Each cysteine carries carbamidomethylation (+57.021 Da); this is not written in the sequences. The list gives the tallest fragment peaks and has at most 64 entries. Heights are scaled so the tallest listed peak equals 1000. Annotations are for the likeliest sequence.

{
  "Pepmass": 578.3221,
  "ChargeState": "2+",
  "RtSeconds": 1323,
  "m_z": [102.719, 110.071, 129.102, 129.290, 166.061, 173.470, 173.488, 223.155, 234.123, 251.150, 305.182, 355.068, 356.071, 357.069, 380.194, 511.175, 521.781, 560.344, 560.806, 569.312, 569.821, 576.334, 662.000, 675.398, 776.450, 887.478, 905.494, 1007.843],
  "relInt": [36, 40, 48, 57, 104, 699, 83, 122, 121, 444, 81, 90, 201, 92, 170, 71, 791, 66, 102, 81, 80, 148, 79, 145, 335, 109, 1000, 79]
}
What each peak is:
- y3 +SAK, 305.18
- y6 +ASL, 576.33
- y7 +V, 675.40
- y8 +T, 776.45
- y9 +E, 905.49
- y10++ +H, 521.78
- b2 +LH, 251.15
- b3 +E, 380.19
- y1-H2O, 129.10
- y9-H2O, 887.48
- a2, 223.16
- parent-H2O++, 569.31
- immonium H, 110.07
Call: LHETVASLSAK - 0.99
PTMs: none; Elemental formula: C50H86N14O17; Theoretical neutral mass: 1154.6295 Da; Mass error: +0.1 ppm; Explained intensity: 64%; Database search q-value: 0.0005; Source protein: Cofactor for methionyl-and glutamyl-tRNA synthetase (asc1, B6K1Z9); Location: 100-110; Taxon: Schizosaccharomyces japonicus; Precursor neutral mass: 1154.630 Da

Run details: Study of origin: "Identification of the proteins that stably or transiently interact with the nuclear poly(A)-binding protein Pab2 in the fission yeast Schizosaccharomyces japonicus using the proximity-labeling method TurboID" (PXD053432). The sample derives from Schizosaccharomyces japonicus. Recorded for this sample: material: vegetative cells; genotype: parental strain (untagged); treatment: no bait (parental control); extract: streptavidin enrichment of biotinylated proteins. Peptides were produced with trypsin as the protease. Fragmentation was carried out by HCD, with Orbitrap Fusion as the instrument.